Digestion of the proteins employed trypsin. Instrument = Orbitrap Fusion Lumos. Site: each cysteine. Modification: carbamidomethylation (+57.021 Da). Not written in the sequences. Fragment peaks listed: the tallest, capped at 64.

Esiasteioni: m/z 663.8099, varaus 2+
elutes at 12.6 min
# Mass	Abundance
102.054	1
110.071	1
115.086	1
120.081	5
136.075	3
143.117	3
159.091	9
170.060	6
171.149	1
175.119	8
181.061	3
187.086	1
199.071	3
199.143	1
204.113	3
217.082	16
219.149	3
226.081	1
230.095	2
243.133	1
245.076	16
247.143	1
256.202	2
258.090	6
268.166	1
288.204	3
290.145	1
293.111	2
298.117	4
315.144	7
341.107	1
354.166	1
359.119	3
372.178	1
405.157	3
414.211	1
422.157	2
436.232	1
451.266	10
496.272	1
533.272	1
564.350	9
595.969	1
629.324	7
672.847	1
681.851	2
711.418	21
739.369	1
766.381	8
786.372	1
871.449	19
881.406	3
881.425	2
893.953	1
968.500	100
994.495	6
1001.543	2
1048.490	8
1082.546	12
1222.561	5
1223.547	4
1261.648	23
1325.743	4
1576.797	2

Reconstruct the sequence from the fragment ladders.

The precursor m/z of 663.8099 at charge 2+ translates to a neutral mass of 1325.605 Da.

In the y series, reading runs from the C-terminus and begins at water plus a proton (19.018):
y1 175.119: +156.101 = R
y2 288.204: +113.085 = L/I
y3 451.266: +163.062 = Y
y4 564.350: +113.084 = L/I
y5 711.418: +147.068 = F
y6 871.449: +160.031 = C(+57.02)
y7 968.500: +97.051 = P
y8 1082.546: +114.046 = N
Step from the final y ion to the whole peptide (MH+): 244.07 = tentatively D + E, order unknown

The b series is read from the N-terminus and starts from a proton (1.007):
b2 245.076: +244.069 = tentatively D + E, or M(+15.99) + P, order unknown
b3 359.119: +114.043 = N

Reading, N- to C-terminus: [244.069]NPCFLYLR (unresolved stretches are given as masses). Read L as L or I.

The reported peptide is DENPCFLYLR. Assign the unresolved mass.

DE weighs 244.070, for the gap of 244.069.
The peptide's calculated mass is 1325.607 Da.

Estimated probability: 0.99
Matched peaks: 968.500 = y7, 711.418 = y5, 871.449 = y6, 245.076 = b2, 217.082 = a2, 1082.546 = y8, 451.266 = y3, 564.350 = y4, 175.119 = y1, 258.090 = internal-PC, 120.081 = Imm-F, 359.119 = b3, 288.204 = y2, 405.157 = internal-PCF, 136.075 = Imm-Y, 230.095 = internal-PC-28, 102.054 = Imm-E, 436.232 = y6(2+), 341.107 = b3-18